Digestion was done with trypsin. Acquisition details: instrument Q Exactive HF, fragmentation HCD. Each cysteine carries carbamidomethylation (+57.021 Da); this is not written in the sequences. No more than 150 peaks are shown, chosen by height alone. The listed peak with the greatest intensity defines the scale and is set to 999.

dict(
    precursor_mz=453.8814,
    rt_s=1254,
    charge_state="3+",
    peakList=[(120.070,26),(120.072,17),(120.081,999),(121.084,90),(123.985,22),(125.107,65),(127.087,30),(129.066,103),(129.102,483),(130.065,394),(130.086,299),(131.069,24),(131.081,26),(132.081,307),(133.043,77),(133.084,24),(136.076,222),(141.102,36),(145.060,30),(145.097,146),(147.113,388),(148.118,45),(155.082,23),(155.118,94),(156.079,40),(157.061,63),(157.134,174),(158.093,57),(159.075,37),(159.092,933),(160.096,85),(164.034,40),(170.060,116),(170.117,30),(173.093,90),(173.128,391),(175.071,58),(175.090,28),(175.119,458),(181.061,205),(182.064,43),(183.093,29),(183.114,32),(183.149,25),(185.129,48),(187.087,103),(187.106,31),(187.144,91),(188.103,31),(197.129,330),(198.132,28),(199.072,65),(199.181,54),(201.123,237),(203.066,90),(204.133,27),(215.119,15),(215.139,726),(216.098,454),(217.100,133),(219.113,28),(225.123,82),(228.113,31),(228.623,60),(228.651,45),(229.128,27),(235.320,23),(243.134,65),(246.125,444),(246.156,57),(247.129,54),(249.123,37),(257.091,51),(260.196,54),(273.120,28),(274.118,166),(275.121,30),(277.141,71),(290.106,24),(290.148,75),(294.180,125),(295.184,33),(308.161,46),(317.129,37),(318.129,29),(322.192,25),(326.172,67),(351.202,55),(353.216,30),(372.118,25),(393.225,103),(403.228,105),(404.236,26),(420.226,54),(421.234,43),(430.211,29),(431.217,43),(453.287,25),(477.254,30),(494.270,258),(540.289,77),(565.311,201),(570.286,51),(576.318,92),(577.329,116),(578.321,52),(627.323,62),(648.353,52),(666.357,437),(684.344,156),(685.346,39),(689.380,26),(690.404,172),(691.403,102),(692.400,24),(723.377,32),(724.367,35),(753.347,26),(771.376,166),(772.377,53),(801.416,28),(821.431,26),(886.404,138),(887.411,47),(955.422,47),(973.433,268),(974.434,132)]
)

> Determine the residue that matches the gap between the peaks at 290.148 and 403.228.
A difference of 113.080 is observed; it matches leucine or isoleucine (L/I), residue mass 113.084.

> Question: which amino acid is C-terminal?
Arginine, symbol R.

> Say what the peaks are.
159.09: Imm-W, 175.12: y(1), 173.13: a(2), 973.43: y(9), 201.12: b(2), 771.38: y(7), 684.34: y(6), 886.40: y(8), 974.43: y(9)+i, 403.23: y(3), 160.10: Imm-W+i, 540.29: y(4), 290.15: y(2), 627.32: y(5), 158.09: y(1)-NH3, 772.38: y(7)+i, 887.41: y(8)+i, 955.42: y(9)-H2O, 685.35: y(6)+i, 183.11: b(2)-H2O, 273.12: y(2)-NH3, 404.24: y(3)+i

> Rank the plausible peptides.
LSWSDSGSHLDR
Confidence: 99%

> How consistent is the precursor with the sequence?
We calculate m/z 453.8811, so the error is +0.6 ppm.